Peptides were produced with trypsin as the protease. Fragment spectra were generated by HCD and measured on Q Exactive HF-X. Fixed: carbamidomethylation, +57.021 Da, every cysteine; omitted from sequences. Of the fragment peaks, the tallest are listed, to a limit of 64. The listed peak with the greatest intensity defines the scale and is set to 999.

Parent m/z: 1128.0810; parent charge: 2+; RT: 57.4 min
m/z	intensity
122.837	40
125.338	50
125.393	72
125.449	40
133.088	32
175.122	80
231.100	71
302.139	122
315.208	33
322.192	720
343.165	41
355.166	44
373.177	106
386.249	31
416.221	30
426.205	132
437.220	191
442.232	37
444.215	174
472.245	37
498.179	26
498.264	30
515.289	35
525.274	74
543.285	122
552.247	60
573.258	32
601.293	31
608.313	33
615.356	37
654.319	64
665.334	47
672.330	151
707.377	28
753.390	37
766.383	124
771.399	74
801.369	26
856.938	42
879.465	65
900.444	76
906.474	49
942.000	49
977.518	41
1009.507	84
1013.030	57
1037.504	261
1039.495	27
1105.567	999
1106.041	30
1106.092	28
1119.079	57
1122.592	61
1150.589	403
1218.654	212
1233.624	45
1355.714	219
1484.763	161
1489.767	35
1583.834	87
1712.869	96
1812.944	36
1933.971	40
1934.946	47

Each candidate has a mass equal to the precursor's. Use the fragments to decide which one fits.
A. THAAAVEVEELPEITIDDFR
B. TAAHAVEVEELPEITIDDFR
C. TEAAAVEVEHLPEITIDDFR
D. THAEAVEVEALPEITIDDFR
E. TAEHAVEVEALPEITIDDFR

C, which is TEAAAVEVEHLPEITIDDFR.

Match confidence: near certain, 99%
Assignments: [(175.12, "y1"), (231.10, "b2"), (302.14, "b3"), (322.19, "y2"), (343.17, "int. EAAA"), (355.17, "b4-H2O"), (373.18, "b4"), (416.22, "a5"), (426.21, "b5-H2O"), (437.22, "y3"), (444.22, "b5"), (515.29, "a6"), (525.27, "b6-H2O"), (543.29, "b6"), (552.25, "y4"), (654.32, "b7-H2O"), (665.33, "y5"), (672.33, "b7"), (753.39, "b8-H2O"), (766.38, "y6"), (771.40, "b8"), (856.94, "y14++"), (879.47, "y7"), (900.44, "b9"), (906.47, "y15++"), (942.00, "y16++"), (977.52, "y17++"), (1009.51, "a10"), (1013.03, "y18++"), (1037.50, "b10"), (1105.57, "y9"), (1119.08, "parent-H2O++"), (1122.59, "a11"), (1150.59, "b11"), (1218.65, "y10"), (1355.71, "y11"), (1484.76, "y12"), (1489.77, "b14"), (1583.83, "y13"), (1712.87, "y14"), (1933.97, "b18")]